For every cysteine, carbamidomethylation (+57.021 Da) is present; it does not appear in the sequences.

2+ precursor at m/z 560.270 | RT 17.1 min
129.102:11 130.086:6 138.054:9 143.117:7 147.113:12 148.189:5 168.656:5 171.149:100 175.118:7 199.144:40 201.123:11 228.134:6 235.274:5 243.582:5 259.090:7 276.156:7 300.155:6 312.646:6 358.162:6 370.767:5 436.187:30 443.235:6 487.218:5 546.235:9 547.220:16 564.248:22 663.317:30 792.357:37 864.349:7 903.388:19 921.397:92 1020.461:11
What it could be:
  VVEEVQCEK	confident, 99%
PTMs: only the fixed ones
Monoisotopic mass: 1118.5278 Da
Cleavages seen: 8 of 8
Observed mass: 1118.525 Da
Order taken from the database: none
Assigned peaks:
- 171.15: a2
- 921.40: y7
- 199.14: b2
- 792.36: y6
- 663.32: y5
- 436.19: y3
- 564.25: y4
- 903.39: y7-H2O
- 547.22: y4-NH3
- 147.11: y1
- 129.10: y1-H2O
- 1020.46: y8
- 546.24: y4-H2O
- 276.16: y2
- 130.09: y1-NH3
- 228.13: VQ internal
- 358.16: VEE internal

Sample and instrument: Peptides were produced with trypsin as the protease. The instrument in this experiment was Q Exactive HF; ions were fragmented by HCD.